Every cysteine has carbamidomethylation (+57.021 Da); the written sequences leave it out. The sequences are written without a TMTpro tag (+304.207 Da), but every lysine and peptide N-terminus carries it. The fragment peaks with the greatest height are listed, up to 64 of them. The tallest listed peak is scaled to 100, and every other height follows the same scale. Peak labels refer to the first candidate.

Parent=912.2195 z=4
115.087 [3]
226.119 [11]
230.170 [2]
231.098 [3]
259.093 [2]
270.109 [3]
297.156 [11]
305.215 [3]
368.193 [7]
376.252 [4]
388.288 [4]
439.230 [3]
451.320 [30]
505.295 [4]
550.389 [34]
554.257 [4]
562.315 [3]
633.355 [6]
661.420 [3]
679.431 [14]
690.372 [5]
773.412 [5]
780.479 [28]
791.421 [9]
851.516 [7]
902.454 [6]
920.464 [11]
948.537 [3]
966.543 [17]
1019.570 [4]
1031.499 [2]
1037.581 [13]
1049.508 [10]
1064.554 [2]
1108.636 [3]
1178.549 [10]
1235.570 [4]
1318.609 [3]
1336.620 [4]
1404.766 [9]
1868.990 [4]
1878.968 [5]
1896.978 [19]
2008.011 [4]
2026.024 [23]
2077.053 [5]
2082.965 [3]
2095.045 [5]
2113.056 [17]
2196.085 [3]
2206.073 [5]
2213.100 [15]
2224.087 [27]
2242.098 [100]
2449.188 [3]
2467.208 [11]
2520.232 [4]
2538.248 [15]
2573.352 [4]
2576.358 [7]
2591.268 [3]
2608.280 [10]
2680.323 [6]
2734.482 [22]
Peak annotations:
451.320,y1
550.389,y2
679.431,y3
780.479,y4
851.516,y5
966.543,y6
1037.581,y7
1404.766,y11
376.252,b1
505.295,b2
562.315,b3
633.355,b4
690.372,b5
791.421,b6
920.464,b7
1049.508,b8
1178.549,b9
1235.570,b10
1336.620,b11
1896.978,b13
2026.024,b14
2113.056,b15
2242.098,b16
2467.208,b18
2538.248,b19
2680.323,b21
661.420,y3-H2O
948.537,y6-H2O
1019.570,y7-H2O
773.412,b6-H2O
902.454,b7-H2O
1031.499,b8-H2O
1318.609,b11-H2O
1878.968,b13-H2O
2008.011,b14-H2O
2095.045,b15-H2O
2224.087,b16-H2O
2449.188,b18-H2O
2520.232,b19-H2O
2591.268,b20-H2O
1868.990,a13
226.119,int(PQ)
231.098,int(TE)
259.093,int(EE)
297.156,int(PQA)
368.193,int(PQAA)
439.230,int(PQAAA)
554.257,int(PQAAAD)
305.215,tag ion
Proposed peptides:
  AEGAGTEEEGTQKESEPQAAADATEVK, probability 99%
Elemental formula: C134[13C]21H252N34[15N]6O59; Theoretical neutral mass: 3644.8475 Da; Precursor error: +0.4 ppm; Share of listed intensity explained: 85%; Cleavages seen: 24 of 26; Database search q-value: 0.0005; Protein match: Brain acid soluble protein 1 (Basp1, Q05175); Organism: Rattus norvegicus; Order not fixed by the main ion series: Q12-K13, P17-Q18

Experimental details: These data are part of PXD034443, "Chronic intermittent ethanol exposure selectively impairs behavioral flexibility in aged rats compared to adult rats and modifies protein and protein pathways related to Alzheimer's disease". The sample under study is from Rattus norvegicus. Digestion: trypsin. Recorded on Q Exactive HF.